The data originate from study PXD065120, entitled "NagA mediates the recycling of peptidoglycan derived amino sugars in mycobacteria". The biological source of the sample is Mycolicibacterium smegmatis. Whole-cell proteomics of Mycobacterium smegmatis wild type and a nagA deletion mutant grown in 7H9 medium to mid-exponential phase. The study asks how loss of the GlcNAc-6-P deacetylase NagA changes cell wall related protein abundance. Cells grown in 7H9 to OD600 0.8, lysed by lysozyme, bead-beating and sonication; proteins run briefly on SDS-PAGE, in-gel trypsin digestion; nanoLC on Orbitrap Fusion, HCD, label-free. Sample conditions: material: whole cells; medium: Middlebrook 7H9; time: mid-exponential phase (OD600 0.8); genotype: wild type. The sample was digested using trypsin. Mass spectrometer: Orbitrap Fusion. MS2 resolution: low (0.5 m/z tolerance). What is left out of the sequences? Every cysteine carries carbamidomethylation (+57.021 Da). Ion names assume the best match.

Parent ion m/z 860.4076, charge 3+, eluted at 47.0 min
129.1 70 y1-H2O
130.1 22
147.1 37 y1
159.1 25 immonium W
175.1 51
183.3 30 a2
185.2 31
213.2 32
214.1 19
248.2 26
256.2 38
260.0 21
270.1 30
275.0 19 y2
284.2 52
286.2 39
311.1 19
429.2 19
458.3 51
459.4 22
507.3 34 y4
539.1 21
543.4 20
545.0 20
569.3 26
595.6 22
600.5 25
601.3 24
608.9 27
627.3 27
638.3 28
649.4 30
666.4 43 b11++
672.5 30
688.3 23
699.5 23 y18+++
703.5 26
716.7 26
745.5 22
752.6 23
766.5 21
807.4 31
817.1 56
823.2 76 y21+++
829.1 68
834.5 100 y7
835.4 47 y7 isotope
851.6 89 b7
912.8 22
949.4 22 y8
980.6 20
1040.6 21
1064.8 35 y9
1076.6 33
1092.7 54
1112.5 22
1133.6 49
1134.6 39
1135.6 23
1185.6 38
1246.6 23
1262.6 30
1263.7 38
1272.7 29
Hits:
1. IPWSTEHLHTELADDPDDTMKK (90%)
Modified residues: none | Theoretical neutral mass: 2578.2010 Da | Precursor error: +0.0 ppm | Matched intensity: 30%